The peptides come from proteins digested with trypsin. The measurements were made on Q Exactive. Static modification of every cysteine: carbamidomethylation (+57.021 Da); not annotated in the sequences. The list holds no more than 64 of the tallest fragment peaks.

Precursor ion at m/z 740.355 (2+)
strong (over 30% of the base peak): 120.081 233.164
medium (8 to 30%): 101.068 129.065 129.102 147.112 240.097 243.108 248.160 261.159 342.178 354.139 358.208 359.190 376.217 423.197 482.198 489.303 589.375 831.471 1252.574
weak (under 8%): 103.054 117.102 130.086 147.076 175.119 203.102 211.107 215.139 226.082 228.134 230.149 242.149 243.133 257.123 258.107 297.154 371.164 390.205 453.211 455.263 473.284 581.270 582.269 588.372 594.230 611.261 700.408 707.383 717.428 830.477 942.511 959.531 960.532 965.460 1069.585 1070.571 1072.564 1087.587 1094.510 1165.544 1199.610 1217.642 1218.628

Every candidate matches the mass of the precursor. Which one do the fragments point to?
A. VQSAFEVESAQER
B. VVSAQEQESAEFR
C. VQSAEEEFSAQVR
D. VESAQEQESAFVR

VQSAEEEFSAQVR, choice C. Compare the matched b and y ions: 5 for A, 1 for B, 8 for C and 2 for D.

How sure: 99%
Annotation: imm(F) 120.081, y1 175.119, b2-NH3 211.107, b2 228.134, b3-H2O 297.154, y4 473.284, y6 707.383, y8 965.460, y9 1094.510, y10 1165.544, y11 1252.574